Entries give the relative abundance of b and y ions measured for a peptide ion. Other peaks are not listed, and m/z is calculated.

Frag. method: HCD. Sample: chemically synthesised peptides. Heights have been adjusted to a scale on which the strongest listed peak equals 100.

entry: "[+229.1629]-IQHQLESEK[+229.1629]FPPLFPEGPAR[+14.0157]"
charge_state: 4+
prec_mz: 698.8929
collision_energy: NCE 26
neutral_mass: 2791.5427
MZ: [189.135,304.690,320.674,343.254,357.224,368.719,394.208,414.246,425.261,471.313,489.782,499.277,517.968,533.298,543.289,547.803,566.991,597.819,599.342,608.372,621.338,631.693,640.341,669.387,718.410,736.430,776.448,787.410,799.966,849.983,864.488,898.509,900.494,908.004,972.525,997.547,1003.577,1029.067,1077.112,1094.599,1241.668]
relInt: [2,5,96,2,3,41,27,23,19,5,17,2,22,5,11,46,71,5,30,14,1,9,100,27,15,2,8,17,2,45,1,1,4,3,5,12,10,5,11,11,1]
ion: ["y1","b3++","y6++","b1","y3","b4++","y7++","y4","b5++","b2","b6++","y9++","b9+++","b7++","y5","y10++","b10+++","b8++","b11+++","b3","y11++","b12+++","y6","b13+++","b14+++","b4","b9++","y7","y12++","b10++","y13++","b11++","y8","y14++","y15++","y9","b13++","y16++","b14++","y10","y11"]

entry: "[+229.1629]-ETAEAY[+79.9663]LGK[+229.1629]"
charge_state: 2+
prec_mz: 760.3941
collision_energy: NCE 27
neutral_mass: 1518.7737
MZ: [359.213,376.276,433.297,460.260,531.298,546.381,660.340,731.377,789.411,860.448,974.407,989.491,1060.528,1087.491,1161.575]
relInt: [100,57,59,45,58,36,83,27,24,79,35,20,42,22,50]
ion: ["b1","y1","y2","b2","b3","y3","b4","b5","y4","y5","b6","y6","y7","b7","y8"]

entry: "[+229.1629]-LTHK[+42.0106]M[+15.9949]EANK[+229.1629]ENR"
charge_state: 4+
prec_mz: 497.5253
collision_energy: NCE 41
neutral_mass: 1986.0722
MZ: [175.119,251.160,289.162,291.184,343.254,376.237,388.235,418.204,444.302,445.256,449.755,480.775,514.276,545.296,581.361,618.814,703.867,751.466]
relInt: [43,6,42,17,55,36,7,5,100,8,8,42,7,50,48,16,6,3]
ion: ["y1","b4+++","y2","b3++","b1","b4++","y4++","y3","b2","y5++","b5++","y6++","b6++","y7++","b3","y8++","y9++","b4"]

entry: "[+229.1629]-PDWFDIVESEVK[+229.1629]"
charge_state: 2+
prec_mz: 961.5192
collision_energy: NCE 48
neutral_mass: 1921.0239
MZ: [327.223,376.276,442.250,475.344,604.387,628.329,691.419,775.398,820.461,890.425,1003.509,1102.577,1231.620]
relInt: [2,26,100,11,2,11,5,5,2,36,4,2,1]
ion: ["b1","y1","b2","y2","y3","b3","y4","b4","y5","b5","b6","b7","b8"]

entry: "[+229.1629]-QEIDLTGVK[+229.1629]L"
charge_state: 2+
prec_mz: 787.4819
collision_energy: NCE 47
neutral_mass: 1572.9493
MZ: [358.229,487.271,489.360,588.428,600.355,645.450,715.382,746.497,828.466,859.581,929.514,974.608,986.536,1085.604]
relInt: [84,99,37,7,18,15,100,13,13,7,7,4,12,3]
ion: ["b1","b2","y2","y3","b3","y4","b4","y5","b5","y6","b6","y7","b7","b8"]

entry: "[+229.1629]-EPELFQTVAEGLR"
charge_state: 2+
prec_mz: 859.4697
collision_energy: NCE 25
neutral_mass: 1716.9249
MZ: [175.119,345.224,359.213,456.266,474.267,545.304,585.308,644.373,680.367,698.392,745.420,845.461,873.479,973.519,1020.547,1074.567,1133.631,1173.635,1244.672,1262.674,1359.727,1373.715,1430.736,1543.821]
relInt: [10,22,100,2,2,4,12,2,11,8,4,7,6,4,7,3,9,4,4,2,63,12,2,3]
ion: ["y1","y3","b1","b2","y4","y5","b3","y6","y12++","b4","y7","b5","y8","b6","y9","b7","y10","b8","b9","y11","y12","b10","b11","b12"]

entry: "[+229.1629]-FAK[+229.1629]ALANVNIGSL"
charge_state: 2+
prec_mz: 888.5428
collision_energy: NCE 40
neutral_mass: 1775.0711
MZ: [132.102,219.134,276.155,377.239,448.276,530.850,587.871,637.405,694.427,750.969,805.534,876.571,989.655,1060.692,1174.735,1387.846]
relInt: [4,5,2,9,6,34,100,21,33,1,8,8,6,4,8,1]
ion: ["y1","y2","y3","b1","b2","b6++","b7++","b8++","b9++","b10++","b3","b4","b5","b6","b7","b9"]

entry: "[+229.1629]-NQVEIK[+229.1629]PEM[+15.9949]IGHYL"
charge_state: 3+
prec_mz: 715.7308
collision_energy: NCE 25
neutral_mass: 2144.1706
MZ: [295.165,432.224,472.272,489.246,585.866,602.330,698.914,700.383,723.405,772.431,828.973,857.484,926.014,975.460]
relInt: [20,12,5,10,100,15,22,17,7,24,34,61,37,7]
ion: ["y2","y3","b2","y4","b6++","y5","b8++","b4","y10++","b9++","b10++","b11++","b12++","y8"]

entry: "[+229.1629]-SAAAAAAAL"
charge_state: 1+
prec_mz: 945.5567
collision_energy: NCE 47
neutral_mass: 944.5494
MZ: [132.102,203.139,317.202,388.239,459.276,530.314,601.351,672.388]
relInt: [2,2,79,97,100,60,24,5]
ion: ["y1","y2","b1","b2","b3","b4","b5","b6"]

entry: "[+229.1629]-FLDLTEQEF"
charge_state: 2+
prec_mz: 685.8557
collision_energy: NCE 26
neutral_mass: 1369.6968
MZ: [166.086,295.129,377.239,423.187,490.323,605.350,718.434,819.481,948.524,1076.583,1205.625]
relInt: [27,11,5,8,8,33,64,94,100,64,11]
ion: ["y1","y2","b1","y3","b2","b3","b4","b5","b6","b7","b8"]

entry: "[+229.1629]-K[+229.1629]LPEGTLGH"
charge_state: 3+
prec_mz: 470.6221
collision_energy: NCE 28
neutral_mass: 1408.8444
MZ: [156.077,213.098,294.218,326.182,350.760,463.807,484.251,492.318,542.842,587.428,599.384,627.895,700.512,710.347]
relInt: [42,15,2,2,6,6,2,5,37,2,34,100,1,4]
ion: ["y1","y2","b1++","y3","b2++","b4++","y5","b5++","b6++","b1","b7++","b8++","b2","y7"]

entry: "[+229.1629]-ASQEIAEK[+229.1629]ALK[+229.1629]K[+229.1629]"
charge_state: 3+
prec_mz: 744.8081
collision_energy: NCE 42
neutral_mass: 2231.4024
MZ: [301.207,376.276,388.239,516.298,637.960,645.341,693.903,733.534,738.000,750.445,758.425,794.542,829.462,846.618,917.655,929.074,958.504,966.608,1315.762]
relInt: [99,100,35,29,41,76,15,27,29,12,38,26,26,22,23,16,21,33,13]
ion: ["b1","y1","b2","b3","y5++","b4","b9++","y2","y7++","b10++","b5","y8++","b6","y3","y4","b11++","b7","y11++","b8"]

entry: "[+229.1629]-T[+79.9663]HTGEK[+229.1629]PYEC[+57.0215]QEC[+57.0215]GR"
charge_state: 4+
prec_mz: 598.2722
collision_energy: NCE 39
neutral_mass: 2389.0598
MZ: [175.119,232.140,274.625,325.149,353.660,392.171,398.209,411.184,418.181,430.560,484.914,521.214,596.810,649.272,778.363,809.303,835.355,871.395,921.919,938.345,1101.409,1198.462]
relInt: [64,31,29,27,10,100,37,28,18,8,9,91,74,57,13,73,9,27,9,47,24,25]
ion: ["y1","y2","b2++","b3++","b4++","y3","b6+++","b1","b5++","b7+++","b8+++","y4","b6++","y5","y10++","y6","b5","y12++","y13++","y7","y8","y9"]